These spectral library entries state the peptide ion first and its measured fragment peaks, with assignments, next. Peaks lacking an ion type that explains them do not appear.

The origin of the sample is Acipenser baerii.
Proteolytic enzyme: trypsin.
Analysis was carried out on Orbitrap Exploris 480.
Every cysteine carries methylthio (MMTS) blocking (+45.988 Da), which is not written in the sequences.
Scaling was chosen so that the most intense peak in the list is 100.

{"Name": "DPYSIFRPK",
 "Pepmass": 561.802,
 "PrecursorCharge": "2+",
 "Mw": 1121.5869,
 "msms": [[120.081, 2, "immonium F"], [136.075, 44, "immonium Y"], [147.113, 4, "y1+"], [185.092, 28, "a2+"], [213.087, 20, "b2+"], [223.109, 1, "int YS-CO"], [226.155, 1, "y2-H2O+"], [233.128, 12, "int PY-CO"], [251.103, 2, "int YS"], [261.124, 6, "int PY"], [304.178, 2, "int FR"], [348.155, 4, "a3+"], [358.142, 4, "b3-H2O+"], [376.150, 7, "b3+"], [400.268, 4, "y3+"], [417.262, 3, "int IFR"], [445.171, 8, "b4-H2O+"], [463.180, 6, "b4+"], [504.289, 17, "y8++"], [547.335, 31, "y4+"], [660.416, 31, "y5+"], [747.452, 100, "y6+"], [892.505, 5, "y7-H2O+"], [910.515, 53, "y7+"], [989.553, 3, "y8-H2O+"]]}
Confidence in the match: 99%